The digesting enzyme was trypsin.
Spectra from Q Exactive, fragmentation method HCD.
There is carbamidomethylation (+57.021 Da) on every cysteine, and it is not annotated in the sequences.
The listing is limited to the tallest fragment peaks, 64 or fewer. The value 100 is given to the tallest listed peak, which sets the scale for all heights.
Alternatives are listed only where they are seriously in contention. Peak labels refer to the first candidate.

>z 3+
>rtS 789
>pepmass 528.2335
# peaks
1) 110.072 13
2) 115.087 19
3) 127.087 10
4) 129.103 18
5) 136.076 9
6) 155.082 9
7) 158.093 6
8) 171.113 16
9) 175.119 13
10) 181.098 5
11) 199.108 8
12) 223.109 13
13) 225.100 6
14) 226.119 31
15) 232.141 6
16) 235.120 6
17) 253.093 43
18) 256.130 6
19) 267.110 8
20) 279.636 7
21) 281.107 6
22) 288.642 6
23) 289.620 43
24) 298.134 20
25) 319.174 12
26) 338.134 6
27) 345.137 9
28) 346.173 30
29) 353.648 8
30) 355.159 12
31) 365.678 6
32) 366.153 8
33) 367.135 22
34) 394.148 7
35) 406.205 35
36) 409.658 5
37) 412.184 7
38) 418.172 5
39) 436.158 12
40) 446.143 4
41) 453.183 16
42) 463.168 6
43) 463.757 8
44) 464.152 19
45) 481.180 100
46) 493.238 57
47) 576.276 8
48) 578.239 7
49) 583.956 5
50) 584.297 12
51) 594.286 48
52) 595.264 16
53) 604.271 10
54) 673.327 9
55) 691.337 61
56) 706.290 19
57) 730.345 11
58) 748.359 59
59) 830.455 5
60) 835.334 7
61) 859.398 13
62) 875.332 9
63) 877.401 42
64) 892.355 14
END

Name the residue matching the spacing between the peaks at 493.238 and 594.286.
It works out to 101.048, which fits threonine (T) (residue mass 101.048).

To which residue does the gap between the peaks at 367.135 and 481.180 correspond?
Observed difference: 114.045. Matching residue: asparagine (N). Residue mass: 114.043.

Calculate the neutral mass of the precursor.
Mass (neutral) 1581.679 Da, computed as (m/z − 1.00728) × 3.

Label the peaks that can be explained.
y1 +R = 175.119, y2 +G = 232.141, y3 +S = 319.174, y4 +S = 406.205, y5 +S = 493.238, y6 +T = 594.286, y7 +P = 691.337, y7²⁺ = 346.173, y8 +G = 748.359, y9 +E = 877.401, b2 +DH = 253.093, b3 +N = 367.135, b4 +N = 481.180, b5 +P = 578.239, b5²⁺ = 289.620, b6 +Q = 706.290, b6²⁺ = 353.648, b7 +E = 835.334, b7²⁺ = 418.172, b8 +G = 892.355, y1-NH3 = 158.093, y6-H2O = 576.276, y6-H2O²⁺ = 288.642, y7-H2O = 673.327, y8-H2O = 730.345, y8-H2O²⁺ = 365.678, y9-H2O = 859.398, b4-H2O = 463.168, b4-NH3 = 464.152, b5-NH3²⁺ = 281.107, b6-NH3²⁺ = 345.137, b7-NH3²⁺ = 409.658, b8-NH3 = 875.332, a2 = 225.100, a4 = 453.183, internal GP-CO = 127.087, internal GP = 155.082, internal PT-CO = 171.113, internal PT-H2O = 181.098, internal PT = 199.108, internal PQ = 226.119, internal GPT = 256.130, internal PQE = 355.159, internal HNN = 366.153, internal PQEG = 412.184, imm(H) = 110.072

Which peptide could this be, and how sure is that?
DHNNPQEGPTSSSGR (0.99)

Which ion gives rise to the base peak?
The ion b4 gives the peak at m/z 481.180; it corresponds to the first 4 residues (DHNN), charge 1+.

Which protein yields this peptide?
2-5A-dependent ribonuclease (RNASEL, Q05823), residues 5 to 19.

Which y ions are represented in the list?
y1, y2, y3, y4, y5, y6, y7, y8 and y9.

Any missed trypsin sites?
No site was missed.